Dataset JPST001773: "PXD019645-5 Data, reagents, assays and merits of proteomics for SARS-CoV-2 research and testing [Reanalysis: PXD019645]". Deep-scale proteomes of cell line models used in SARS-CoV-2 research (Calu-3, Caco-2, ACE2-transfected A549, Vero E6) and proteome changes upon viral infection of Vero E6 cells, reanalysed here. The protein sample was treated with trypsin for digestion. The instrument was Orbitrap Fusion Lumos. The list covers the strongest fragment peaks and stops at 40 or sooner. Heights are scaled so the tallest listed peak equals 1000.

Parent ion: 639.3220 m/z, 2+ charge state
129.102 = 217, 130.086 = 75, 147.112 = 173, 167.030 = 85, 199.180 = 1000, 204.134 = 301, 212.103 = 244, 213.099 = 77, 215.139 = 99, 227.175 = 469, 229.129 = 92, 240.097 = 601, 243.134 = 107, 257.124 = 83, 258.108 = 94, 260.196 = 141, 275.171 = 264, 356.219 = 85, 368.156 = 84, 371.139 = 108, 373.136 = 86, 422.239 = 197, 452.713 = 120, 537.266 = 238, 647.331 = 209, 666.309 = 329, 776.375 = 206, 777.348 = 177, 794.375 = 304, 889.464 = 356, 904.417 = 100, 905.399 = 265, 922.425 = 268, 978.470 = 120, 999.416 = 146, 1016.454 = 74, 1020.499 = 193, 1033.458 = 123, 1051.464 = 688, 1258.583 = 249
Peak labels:
- 147.112: y1
- 204.134: y2
- 275.171: y3
- 422.239: y4
- 537.266: y5
- 666.309: y6
- 922.425: y8
- 1051.464: y9
- 227.175: b2
- 356.219: b3
- 129.102: y1-H2O
- 130.086: y1-NH3
- 904.417: y8-H2O
- 905.399: y8-NH3
- 452.713: y8-H2O++
- 1033.458: y9-H2O
- 199.180: a2
- 215.139: internal LE-CO
- 229.129: internal QQ-CO
- 240.097: internal EQ-H2O
- 243.134: internal LE
- 257.124: internal QQ
- 258.108: internal EQ
- 373.136: internal QED
Sequences that fit:
- LLEQQEDFAGK: almost certain
Calculated monoisotopic mass: 1276.6299 Da; Mass error: -0.4 ppm; Share of listed intensity explained: 69%; Backbone bonds with an ion: 8 of 10; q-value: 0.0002; Residues the ladder does not order: none